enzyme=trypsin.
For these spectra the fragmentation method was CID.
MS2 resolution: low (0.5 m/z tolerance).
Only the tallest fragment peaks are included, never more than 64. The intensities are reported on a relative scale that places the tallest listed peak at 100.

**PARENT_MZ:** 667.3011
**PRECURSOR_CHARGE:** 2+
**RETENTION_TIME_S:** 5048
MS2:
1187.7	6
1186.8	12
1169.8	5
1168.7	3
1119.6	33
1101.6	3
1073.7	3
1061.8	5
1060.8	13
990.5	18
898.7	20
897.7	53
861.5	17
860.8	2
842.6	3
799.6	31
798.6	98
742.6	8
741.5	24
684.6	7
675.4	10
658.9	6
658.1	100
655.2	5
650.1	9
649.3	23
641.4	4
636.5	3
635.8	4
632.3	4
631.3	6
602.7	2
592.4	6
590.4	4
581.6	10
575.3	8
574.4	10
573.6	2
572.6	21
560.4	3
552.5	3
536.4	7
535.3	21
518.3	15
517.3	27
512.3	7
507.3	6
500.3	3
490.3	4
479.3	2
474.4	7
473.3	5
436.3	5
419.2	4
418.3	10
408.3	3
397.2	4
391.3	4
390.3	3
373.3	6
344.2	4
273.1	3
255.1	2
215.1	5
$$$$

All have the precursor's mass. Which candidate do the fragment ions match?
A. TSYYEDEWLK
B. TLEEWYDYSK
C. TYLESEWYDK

Candidate B.

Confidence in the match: 0.99
Labelled peaks:
- 397.2: y3 +YSK
- 512.3: y4 +D
- 675.4: y5 +Y
- 861.5: y6 +W
- 990.5: y7 +E
- 1119.6: y8 +E
- 560.4: y8^2+
- 215.1: b2 +TL
- 344.2: b3 +E
- 473.3: b4 +E
- 1101.6: y8-H2O
- 641.4: b5-H2O
- 631.3: a5
- 658.1: parent-H2O^2+